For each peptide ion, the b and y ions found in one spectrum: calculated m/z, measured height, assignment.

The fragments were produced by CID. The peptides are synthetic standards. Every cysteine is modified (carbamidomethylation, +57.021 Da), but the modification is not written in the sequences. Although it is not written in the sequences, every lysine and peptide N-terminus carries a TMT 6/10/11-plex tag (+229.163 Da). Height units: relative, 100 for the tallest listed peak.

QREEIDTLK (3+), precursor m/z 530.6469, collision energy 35
mz 257.67 intens 2 "b2(2+)"; mz 322.19 intens 4 "b3(2+)"; mz 358.23 intens 2 "b1"
mz 376.28 intens 20 "y1"; mz 386.71 intens 19 "b4(2+)"; mz 443.25 intens 5 "b5(2+)"
mz 489.36 intens 10 "y2"; mz 500.77 intens 100 "b6(2+)"; mz 551.29 intens 6 "b7(2+)"
mz 590.41 intens 52 "y3"; mz 607.83 intens 5 "b8(2+)"; mz 616.86 intens 6 "y8(2+)"
mz 705.43 intens 8 "y4"; mz 772.42 intens 1 "b4"; mz 818.52 intens 5 "y5"
mz 947.56 intens 1 "y6"; mz 1000.53 intens 2 "b6"

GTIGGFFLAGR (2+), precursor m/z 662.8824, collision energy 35
mz 232.14 intens 4 "y2"; mz 287.19 intens 18 "b1"; mz 303.18 intens 5 "y3"
mz 388.24 intens 42 "b2"; mz 416.26 intens 8 "y4"; mz 501.32 intens 27 "b3"
mz 558.34 intens 18 "b4"; mz 563.33 intens 13 "y5"; mz 615.37 intens 33 "b5"
mz 710.40 intens 7 "y6"; mz 762.43 intens 98 "b6"; mz 767.42 intens 22 "y7"
mz 824.44 intens 85 "y8"; mz 909.50 intens 100 "b7"; mz 937.53 intens 40 "y9"
mz 1022.59 intens 49 "b8"; mz 1038.57 intens 24 "y10"; mz 1093.62 intens 31 "b9"
mz 1150.65 intens 29 "b10"

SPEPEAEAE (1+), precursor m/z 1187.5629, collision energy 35
mz 543.30 intens 60 "b3"; mz 640.35 intens 2 "b4"; mz 645.27 intens 46 "y6"
mz 769.39 intens 59 "b5"; mz 774.32 intens 2 "y7"; mz 840.43 intens 33 "b6"
mz 871.37 intens 38 "y8"; mz 969.47 intens 100 "b7"; mz 1040.51 intens 53 "b8"